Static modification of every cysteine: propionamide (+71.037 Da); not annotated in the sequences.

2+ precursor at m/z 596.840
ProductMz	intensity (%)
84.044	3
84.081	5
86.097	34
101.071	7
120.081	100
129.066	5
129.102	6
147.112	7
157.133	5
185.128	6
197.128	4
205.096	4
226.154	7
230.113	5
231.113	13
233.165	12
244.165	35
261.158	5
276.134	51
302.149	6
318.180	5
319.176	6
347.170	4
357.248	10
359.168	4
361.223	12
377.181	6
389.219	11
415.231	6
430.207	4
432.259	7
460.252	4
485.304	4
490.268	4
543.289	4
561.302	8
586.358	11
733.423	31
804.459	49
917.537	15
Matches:
- AGFLAFTQLPK, probability 99%
Modifications: none | Molecular formula: C58H89N13O14 | Intensity explained: 89% | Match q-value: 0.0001 | From protein: DnaJ heat shock protein family (Hsp40) member C13 (DNAJC13, A0AAA9SZH0) | Position in protein: 499-509 | Taxon: Bos taurus | Stretches of unproven order: A1-G2
What each peak is: 84.044 Q-NH3 immonium, 84.081 K-NH3 immonium, 86.097 L/I immonium, 101.071 a2+, 120.081 F immonium, 129.066 b2+, 129.102 y1-H2O+, 147.112 y1+, 157.133 int LA-CO, 185.128 int LA, 205.096 int GF, 226.154 y2-H2O+, 230.113 int TQ, 233.165 int FL-CO, 244.165 y2+, 261.158 int FL, 276.134 b3+, 318.180 int GFL, 357.248 y3+, 359.168 int FTQ-H2O, 361.223 a4+, 377.181 int FTQ, 389.219 b4+, 432.259 a5+, 460.252 b5+, 485.304 y4+, 490.268 int FTQL, 586.358 y5+, 733.423 y6+, 804.459 y7+, 917.537 y8+

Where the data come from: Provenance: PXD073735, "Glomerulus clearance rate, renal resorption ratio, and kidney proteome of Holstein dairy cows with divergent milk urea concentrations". Sample source (organism): Bos taurus. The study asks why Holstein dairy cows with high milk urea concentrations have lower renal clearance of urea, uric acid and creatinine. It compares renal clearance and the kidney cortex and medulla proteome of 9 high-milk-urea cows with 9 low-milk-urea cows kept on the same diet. Conditions of this sample: strain: German Holstein; material: kidney cortex and medulla; medium: total mixed ration, 15% crude protein. The sample was digested using trypsin. Mass spectrometer used: Q Exactive HF.